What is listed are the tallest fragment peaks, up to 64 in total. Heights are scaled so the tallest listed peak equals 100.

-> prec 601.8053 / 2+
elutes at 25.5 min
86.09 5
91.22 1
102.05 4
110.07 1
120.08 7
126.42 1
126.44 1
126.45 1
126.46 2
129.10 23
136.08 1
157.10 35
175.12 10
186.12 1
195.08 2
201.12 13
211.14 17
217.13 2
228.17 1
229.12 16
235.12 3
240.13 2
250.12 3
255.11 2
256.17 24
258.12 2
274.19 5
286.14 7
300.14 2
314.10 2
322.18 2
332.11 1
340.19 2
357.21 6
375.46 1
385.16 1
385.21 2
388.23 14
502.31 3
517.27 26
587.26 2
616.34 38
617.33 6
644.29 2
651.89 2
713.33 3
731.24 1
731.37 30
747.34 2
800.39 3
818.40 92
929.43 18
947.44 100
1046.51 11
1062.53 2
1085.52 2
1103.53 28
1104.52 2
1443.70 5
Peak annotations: 102.05: imm(E); 129.10: a2; 157.10: b2; 175.12: y1; 201.12: internal VE-CO; 228.17: a3; 229.12: internal VE; 256.17: b3; 274.19: y2; 286.14: internal GVE; 314.10: internal ESD-H2O; 332.11: internal ESD; 388.23: y3; 517.27: y4; 587.26: b6; 616.34: y5; 731.37: y6; 800.39: y7-H2O; 818.40: y7; 947.44: y8; 1046.51: y9; 1085.52: y10-H2O; 1103.53: y10
Peptide: VGVESDVENVR
Probability correct: 0.99
Modified residues: none
Calculated monoisotopic mass: 1201.5939 Da
Precursor error: +1.8 ppm
Protein: PWP1 protein (SMACR_04289, A0A8S9A4A9)
Taxon: Sordaria macrospora
Order not shown by the fragments: none

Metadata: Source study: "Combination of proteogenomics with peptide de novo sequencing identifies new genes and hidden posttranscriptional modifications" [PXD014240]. The sample analysed here came from Sordaria macrospora. Experimental condition: strain: R19027 (wild type); genotype: wild type; genome: PRJNA391581; material: mycelium; time: 7 days; medium: BMM liquid medium; method: trypsin digestion, pH 8. Proteolytic enzyme: trypsin.